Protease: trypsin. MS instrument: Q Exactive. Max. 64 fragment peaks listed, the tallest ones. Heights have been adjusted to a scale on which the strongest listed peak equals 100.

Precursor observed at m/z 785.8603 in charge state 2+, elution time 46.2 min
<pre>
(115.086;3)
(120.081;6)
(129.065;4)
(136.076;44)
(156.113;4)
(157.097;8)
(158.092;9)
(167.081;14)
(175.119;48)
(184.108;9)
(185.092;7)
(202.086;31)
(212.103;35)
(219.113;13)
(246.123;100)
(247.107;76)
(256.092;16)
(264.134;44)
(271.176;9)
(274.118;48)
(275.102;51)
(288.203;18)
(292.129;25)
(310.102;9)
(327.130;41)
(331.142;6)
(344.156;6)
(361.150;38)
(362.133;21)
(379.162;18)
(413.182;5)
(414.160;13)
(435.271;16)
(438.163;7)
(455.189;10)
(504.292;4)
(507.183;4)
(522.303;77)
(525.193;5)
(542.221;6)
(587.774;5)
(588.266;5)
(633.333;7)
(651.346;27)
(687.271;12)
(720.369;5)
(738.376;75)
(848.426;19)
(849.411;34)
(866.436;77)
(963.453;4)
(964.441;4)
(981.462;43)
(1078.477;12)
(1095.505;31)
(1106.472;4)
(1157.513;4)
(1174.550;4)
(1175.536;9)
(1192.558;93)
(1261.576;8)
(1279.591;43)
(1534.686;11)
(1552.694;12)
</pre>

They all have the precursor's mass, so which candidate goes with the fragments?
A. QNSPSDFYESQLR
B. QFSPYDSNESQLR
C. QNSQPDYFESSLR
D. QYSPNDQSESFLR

Option D: QYSPNDQSESFLR. Series b and y, matched ions: 2 for A, 2 for B, 3 for C and 13 for D.

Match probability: 99%
Annotation:
- Imm-F, 120.08
- Imm-Y, 136.08
- int(SP-CO), 157.10
- y_1-NH3, 158.09
- int(SP-H2O), 167.08
- y_1, 175.12
- int(PN-CO), 184.11
- int(SP), 185.09
- int(PN), 212.10
- a_2, 264.13
- y_2-NH3, 271.18
- b_2-H2O, 274.12
- b_2-NH3, 275.10
- y_2, 288.20
- b_2, 292.13
- int(PND), 327.13
- b_3-H2O, 361.15
- b_3-NH3, 362.13
- b_3, 379.16
- int(SPND), 414.16
- y_3, 435.27
- int(PNDQ), 455.19
- y_4-H2O, 504.29
- y_4, 522.30
- int(PNDQS), 542.22
- y_10-H2O(2+), 587.77
- y_10-NH3(2+), 588.27
- y_5-H2O, 633.33
- y_5, 651.35
- b_6-H2O, 687.27
- y_6-H2O, 720.37
- y_6, 738.38
- y_7-H2O, 848.43
- y_7-NH3, 849.41
- y_7, 866.44
- y_8-H2O, 963.45
- y_8-NH3, 964.44
- y_8, 981.46
- y_9-NH3, 1078.48
- y_9, 1095.51
- y_10-H2O, 1174.55
- y_10-NH3, 1175.54
- y_10, 1192.56
- y_11-H2O, 1261.58
- y_11, 1279.59